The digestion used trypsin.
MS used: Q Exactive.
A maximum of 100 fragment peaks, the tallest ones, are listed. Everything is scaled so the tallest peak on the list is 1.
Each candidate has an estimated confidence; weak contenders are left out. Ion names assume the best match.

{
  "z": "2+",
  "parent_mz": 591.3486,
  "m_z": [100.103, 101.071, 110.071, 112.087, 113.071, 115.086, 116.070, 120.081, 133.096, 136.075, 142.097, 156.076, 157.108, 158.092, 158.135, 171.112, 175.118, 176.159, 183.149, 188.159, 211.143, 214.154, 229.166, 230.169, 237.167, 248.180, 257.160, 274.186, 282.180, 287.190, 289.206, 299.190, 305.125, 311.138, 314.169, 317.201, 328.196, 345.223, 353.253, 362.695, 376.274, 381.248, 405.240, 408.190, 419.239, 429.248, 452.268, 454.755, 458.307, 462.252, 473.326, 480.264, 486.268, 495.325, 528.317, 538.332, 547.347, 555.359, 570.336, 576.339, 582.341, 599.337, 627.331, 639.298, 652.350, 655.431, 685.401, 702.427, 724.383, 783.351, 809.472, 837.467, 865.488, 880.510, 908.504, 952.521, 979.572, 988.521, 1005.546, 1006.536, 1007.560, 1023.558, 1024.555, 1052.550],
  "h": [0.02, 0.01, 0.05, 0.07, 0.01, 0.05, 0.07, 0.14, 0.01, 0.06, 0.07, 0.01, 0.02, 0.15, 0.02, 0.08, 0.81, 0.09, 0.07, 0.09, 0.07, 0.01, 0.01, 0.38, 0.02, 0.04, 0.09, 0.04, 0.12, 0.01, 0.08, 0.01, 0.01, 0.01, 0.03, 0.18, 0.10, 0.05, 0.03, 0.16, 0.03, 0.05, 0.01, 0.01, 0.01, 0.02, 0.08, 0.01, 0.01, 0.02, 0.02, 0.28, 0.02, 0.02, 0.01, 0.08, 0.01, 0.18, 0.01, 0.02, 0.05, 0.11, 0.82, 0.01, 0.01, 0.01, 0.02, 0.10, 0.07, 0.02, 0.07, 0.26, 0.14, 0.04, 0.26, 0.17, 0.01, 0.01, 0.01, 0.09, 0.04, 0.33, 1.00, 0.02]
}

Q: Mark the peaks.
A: 627.331 [b3] | 175.118 [y1] | 230.169 [cleaved tag] | 480.264 [b2] | 908.504 [b6] | 837.467 [b5] | 317.201 [b1] | 555.359 [y5] | 158.092 [y1-NH3] | 120.081 [immonium F] | 865.488 [y7] | 282.180 [internal PIA] | 599.337 [a3] | 328.196 [y3-NH3] | 702.427 [y6] | 257.160 [y2-NH3] | 538.332 [y5-NH3] | 452.268 [a2] | 171.112 [internal AV] | 289.206 [a1] | 809.472 [a5] | 112.087 [immonium R-NH3] | 724.383 [b4] | 183.149 [internal PI-CO] | 211.143 [internal PI] | 136.075 [immonium Y] | 381.248 [internal PIAV] | 582.341 [parent-H2O 2+] | 345.223 [y3] | 880.510 [a6] | 274.186 [y2] | 157.108 [y1-H2O] | 462.252 [b2-H2O] | 685.401 [y6-NH3] | 429.248 [internal FPIA] | 311.138 [internal YF] | 458.307 [y4] | 408.190 [internal YFP]

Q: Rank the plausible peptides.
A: (tmt)-SYFPIAVR (0.99)

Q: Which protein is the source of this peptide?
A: Cadherin 1 (A0A4Y6A8A5), residues 1074 to 1081 (shared; other genes: 1).

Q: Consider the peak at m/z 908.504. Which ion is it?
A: The annotation at m/z 908.504 is b6, which stands for the first 6 residues (SYFPIA), charge 1+.

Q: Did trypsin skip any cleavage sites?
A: No site was missed.